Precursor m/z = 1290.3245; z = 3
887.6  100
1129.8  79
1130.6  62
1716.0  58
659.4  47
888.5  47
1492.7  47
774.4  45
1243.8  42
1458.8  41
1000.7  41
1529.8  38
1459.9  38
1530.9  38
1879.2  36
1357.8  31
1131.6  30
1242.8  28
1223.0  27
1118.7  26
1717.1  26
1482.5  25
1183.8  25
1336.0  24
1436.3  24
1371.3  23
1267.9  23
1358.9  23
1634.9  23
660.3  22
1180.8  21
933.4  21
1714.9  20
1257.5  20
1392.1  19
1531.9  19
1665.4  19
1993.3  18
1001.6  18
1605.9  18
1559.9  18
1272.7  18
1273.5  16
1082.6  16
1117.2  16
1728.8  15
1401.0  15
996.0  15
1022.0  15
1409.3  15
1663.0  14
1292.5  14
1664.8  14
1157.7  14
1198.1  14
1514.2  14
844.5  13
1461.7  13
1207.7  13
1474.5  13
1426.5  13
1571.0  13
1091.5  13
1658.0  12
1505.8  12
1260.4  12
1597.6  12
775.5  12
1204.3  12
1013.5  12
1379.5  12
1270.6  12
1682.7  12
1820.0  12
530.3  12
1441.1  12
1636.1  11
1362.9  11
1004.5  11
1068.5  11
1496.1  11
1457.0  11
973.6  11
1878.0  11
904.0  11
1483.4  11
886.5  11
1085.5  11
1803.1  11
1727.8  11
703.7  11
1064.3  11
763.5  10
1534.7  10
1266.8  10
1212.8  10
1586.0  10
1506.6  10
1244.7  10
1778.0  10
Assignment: FALPNSTILIHQPAMGQATYGQATDIEILDNEIQR
Estimated probability: 0.99
Other contenders: none found
PTMs: none
Elemental formula: C170H270N46O55S
Calculated monoisotopic mass: 3867.9465 Da
Intensity explained: 46%
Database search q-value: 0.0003
From protein: ATP-dependent Clp protease proteolytic subunit (clpP, U1F3J3)
Location: 148-182
Measured neutral mass: 3867.952 Da
Order taken from the database: F1-I8, I10-H11, P13-A14, G16-Q17, A18-T19, I33-R35
Matched peaks:
- y5, 659.4
- y5 iso1, 660.3
- y6, 774.4
- y6 iso1, 775.5
- b8, 844.5
- y7, 887.6
- y7 iso1, 888.5
- y8, 1000.7
- y8 iso1, 1001.6
- y9, 1129.8
- y9 iso1, 1130.6
- y21 2+, 1183.8
- b11, 1207.7
- y10, 1242.8
- y23 2+, 1267.9
- b12, 1336.0
- y11, 1357.8
- y11 iso1, 1358.9
- b27-H2O 2+, 1426.5
- y26 2+, 1457.0
- y12, 1458.8
- y12 iso1, 1459.9
- y13, 1529.8
- y13 iso1, 1530.9
- b30 2+, 1605.9
- b15, 1634.9
- y14, 1658.0
- b31 2+, 1663.0
- y15, 1714.9
- b32 2+, 1727.8
- b17, 1820.0
- y16, 1878.0

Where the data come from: Sample source (organism): Cutibacterium granulosum DSM 20700. Proteins were proteolysed with trypsin. Tandem mass spectra were obtained on Orbitrap Fusion Lumos by means of CID fragmentation. Expect fragment mass errors of up to 0.5 m/z.